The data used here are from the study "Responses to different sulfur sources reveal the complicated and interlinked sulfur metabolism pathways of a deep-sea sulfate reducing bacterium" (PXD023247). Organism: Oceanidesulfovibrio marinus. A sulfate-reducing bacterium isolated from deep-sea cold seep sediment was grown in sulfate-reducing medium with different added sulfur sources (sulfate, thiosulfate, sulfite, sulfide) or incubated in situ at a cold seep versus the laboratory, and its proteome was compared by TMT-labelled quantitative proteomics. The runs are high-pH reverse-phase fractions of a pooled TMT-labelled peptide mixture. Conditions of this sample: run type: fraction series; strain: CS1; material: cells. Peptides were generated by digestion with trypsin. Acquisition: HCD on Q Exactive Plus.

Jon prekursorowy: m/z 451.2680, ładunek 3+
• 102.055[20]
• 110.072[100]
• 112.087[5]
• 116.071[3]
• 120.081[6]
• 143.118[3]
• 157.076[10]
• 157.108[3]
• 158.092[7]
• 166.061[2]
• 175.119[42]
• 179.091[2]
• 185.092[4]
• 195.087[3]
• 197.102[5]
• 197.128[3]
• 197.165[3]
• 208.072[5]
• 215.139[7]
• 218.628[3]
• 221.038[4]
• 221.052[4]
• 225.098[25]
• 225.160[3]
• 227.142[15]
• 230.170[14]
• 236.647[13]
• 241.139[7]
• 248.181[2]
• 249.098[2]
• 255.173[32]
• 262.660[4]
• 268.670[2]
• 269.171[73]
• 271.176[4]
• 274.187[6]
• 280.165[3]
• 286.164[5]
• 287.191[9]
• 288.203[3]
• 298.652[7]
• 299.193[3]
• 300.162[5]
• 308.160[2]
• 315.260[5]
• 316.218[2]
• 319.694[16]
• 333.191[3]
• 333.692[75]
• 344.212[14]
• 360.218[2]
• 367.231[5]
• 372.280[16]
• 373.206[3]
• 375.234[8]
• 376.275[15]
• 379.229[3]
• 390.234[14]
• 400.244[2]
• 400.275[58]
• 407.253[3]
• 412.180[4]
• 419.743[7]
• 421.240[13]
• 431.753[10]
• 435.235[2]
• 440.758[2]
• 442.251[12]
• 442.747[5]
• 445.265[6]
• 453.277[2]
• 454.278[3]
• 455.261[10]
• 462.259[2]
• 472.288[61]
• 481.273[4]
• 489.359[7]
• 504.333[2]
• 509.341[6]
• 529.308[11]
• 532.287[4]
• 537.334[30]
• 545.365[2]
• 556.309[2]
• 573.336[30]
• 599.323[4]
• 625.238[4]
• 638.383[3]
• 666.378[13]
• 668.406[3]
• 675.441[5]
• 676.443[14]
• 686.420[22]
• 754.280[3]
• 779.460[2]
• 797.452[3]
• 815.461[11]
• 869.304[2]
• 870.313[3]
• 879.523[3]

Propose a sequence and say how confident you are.
(tmt)-GIHELTPSIR - confident

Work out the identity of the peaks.
- imm(E), 102.055
- imm(H), 110.072
- imm(R-NH3), 112.087
- y1-H2O, 157.108
- y1-NH3, 158.092
- y1, 175.119
- PS internal, 185.092
- LT-H2O internal, 197.128
- LT internal, 215.139
- intact tag, 230.170
- y4++, 236.647
- b3++, 269.171
- y2-NH3, 271.176
- b1, 287.191
- y2, 288.203
- b4++, 333.692
- a2, 372.280
- y3, 375.234
- b5++, 390.234
- b2, 400.275
- b6-H2O++, 431.753
- b6++, 440.758
- prec-H2O+++, 445.265
- y4-H2O, 454.278
- y4-NH3, 455.261
- y4, 472.288
- a3, 509.341
- b3, 537.334
- y5-NH3, 556.309
- y5, 573.336
- a4, 638.383
- b4, 666.378
- y6-H2O, 668.406
- y6, 686.420
- b5, 779.460
- y7-H2O, 797.452
- y7, 815.461

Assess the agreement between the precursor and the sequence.
A theoretical m/z of 451.2680 puts the error at -0.1 ppm.

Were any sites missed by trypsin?
Zero.

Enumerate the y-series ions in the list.
y1, y2, y3, y4, y5, y6 and y7.